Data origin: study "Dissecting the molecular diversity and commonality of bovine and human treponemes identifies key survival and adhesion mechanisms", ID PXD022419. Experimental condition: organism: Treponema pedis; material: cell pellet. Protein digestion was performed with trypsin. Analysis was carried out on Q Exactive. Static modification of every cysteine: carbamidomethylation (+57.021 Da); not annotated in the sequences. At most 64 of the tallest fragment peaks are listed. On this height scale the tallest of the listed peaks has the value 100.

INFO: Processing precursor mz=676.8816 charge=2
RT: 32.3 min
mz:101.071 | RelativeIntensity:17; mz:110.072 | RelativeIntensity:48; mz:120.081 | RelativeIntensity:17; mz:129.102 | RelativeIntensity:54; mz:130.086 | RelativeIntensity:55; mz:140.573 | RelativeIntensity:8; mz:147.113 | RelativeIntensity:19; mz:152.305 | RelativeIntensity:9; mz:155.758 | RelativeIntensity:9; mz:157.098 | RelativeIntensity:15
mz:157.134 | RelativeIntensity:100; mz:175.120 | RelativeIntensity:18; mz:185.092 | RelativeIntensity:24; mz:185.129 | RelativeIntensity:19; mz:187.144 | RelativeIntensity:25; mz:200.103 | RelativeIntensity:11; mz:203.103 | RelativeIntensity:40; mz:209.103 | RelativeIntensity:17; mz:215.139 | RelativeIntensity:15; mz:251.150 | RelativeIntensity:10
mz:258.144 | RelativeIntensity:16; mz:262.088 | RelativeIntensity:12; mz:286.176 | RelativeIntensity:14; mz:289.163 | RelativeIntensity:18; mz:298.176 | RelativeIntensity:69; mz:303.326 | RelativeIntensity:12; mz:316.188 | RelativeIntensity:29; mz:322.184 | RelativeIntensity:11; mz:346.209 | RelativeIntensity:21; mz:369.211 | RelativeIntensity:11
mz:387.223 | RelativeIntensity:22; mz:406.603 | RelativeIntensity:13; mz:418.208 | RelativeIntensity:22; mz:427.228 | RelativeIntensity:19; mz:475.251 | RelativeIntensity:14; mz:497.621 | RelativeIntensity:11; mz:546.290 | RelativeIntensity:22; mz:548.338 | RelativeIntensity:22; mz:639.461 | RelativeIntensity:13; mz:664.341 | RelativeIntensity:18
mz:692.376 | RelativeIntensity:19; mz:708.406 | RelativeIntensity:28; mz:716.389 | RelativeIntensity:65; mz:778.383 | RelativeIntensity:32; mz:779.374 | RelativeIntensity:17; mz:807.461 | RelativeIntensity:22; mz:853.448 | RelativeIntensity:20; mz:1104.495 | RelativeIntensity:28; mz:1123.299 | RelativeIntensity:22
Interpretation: TTLALHAVAEAQK (50%); or TTIALHAVAEAQK (50%)
These differ only by I and L, which have the same mass.
Peak annotations (first sequence): {"101.071": "imm Q", "110.072": "imm H", "129.102": "y1-H2O", "130.086": "y1-NH3", "147.113": "y1", "157.134": "internal LA-CO", "185.092": "b2-H2O", "185.129": "internal LA", "187.144": "internal TL-CO", "200.103": "internal AQ", "203.103": "b2", "209.103": "internal HA", "215.139": "internal TL", "251.150": "internal LH", "258.144": "y2-NH3", "286.176": "internal TLA", "298.176": "b3-H2O", "316.188": "b3", "346.209": "y3", "369.211": "b4-H2O", "387.223": "b4", "427.228": "y8(2+)", "475.251": "y4", "546.290": "y5", "708.406": "b7", "716.389": "y7", "807.461": "b8", "853.448": "y8"}